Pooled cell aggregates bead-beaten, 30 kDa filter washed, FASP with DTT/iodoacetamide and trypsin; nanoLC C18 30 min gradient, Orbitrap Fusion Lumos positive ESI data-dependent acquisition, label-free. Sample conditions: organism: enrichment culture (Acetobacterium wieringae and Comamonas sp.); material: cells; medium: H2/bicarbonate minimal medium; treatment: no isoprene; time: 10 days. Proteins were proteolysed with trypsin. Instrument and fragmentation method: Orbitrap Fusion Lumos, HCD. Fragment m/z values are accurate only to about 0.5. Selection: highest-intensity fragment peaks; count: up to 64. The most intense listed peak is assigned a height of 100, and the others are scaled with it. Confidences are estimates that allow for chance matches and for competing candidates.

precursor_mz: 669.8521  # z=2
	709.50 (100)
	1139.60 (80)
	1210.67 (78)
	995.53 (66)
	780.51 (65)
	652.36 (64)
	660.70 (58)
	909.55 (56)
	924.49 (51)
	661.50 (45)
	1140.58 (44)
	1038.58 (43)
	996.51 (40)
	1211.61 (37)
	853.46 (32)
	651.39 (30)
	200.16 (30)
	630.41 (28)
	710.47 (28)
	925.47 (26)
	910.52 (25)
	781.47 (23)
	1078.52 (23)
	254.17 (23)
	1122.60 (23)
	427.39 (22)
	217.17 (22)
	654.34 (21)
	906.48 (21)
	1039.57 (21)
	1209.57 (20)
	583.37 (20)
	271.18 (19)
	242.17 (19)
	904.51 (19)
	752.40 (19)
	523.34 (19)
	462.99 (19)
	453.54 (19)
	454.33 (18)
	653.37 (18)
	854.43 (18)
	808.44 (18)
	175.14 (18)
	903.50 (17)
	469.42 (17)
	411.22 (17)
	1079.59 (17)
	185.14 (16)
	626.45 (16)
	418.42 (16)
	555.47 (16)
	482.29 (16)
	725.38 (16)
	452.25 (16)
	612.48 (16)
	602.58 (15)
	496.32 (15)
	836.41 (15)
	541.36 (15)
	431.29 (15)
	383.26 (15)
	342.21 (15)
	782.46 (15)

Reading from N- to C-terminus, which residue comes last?
Threonine, symbol T.

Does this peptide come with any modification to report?
No modifications to list.

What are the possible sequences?
KATEEAPARPAPT
Estimated confidence: high

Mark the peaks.
709.50 (y7); 1139.60 (y11); 1210.67 (y12); 780.51 (y8); 660.70 (parent-H2O^2); 909.55 (y9); 1140.58 (y11 13C); 1038.58 (y10); 1211.61 (y12 13C); 200.16 (b2); 630.41 (b6); 710.47 (y7 13C); 910.52 (y9 13C); 1122.60 (b11); 217.17 (y2); 1039.57 (y10 13C); 523.34 (y5-H2O); 612.48 (y6); 541.36 (y5 or b5-H2O)

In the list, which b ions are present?
b2, b6 and b11.

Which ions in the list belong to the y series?
y2, y6, y7, y8, y9, y10, y11 and y12.

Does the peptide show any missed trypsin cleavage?
Yes, 1; the enzyme did not cut after K1.

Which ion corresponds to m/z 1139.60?
m/z 1139.60 is identified as y11, representing the last 11 residues (TEEAPARPAPT), charge 1+.